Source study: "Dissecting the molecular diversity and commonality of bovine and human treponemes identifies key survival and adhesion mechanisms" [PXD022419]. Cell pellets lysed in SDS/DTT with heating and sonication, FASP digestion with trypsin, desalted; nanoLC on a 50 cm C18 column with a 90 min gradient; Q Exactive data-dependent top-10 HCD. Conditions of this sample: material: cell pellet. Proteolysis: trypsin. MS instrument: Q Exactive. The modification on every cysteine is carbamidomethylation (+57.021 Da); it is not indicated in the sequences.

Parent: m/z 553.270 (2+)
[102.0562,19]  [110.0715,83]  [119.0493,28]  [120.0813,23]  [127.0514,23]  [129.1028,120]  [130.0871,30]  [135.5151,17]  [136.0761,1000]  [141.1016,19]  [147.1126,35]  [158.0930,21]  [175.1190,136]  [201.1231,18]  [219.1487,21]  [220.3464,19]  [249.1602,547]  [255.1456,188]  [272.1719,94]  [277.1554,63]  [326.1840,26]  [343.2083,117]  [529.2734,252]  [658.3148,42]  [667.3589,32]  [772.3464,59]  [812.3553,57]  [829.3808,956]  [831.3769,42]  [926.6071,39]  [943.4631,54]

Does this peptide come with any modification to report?
Modifications to report: none.

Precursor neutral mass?
1104.525 Da, from (m/z − 1.00728) × 2.

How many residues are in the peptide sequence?
The peptide is 10 residues long.

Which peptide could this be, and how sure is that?
YIGNEGEAPR, near certain, 99%

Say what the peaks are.
102.0562 imm(E)
136.0761 imm(Y)
158.0930 y1-NH3
175.1190 y1
249.1602 a2
255.1456 y2-NH3
272.1719 y2
277.1554 b2
326.1840 y3-NH3
343.2083 y3
529.2734 y5
658.3148 y6
812.3553 y8-NH3
829.3808 y8

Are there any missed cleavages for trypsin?
No.

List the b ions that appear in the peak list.
b2.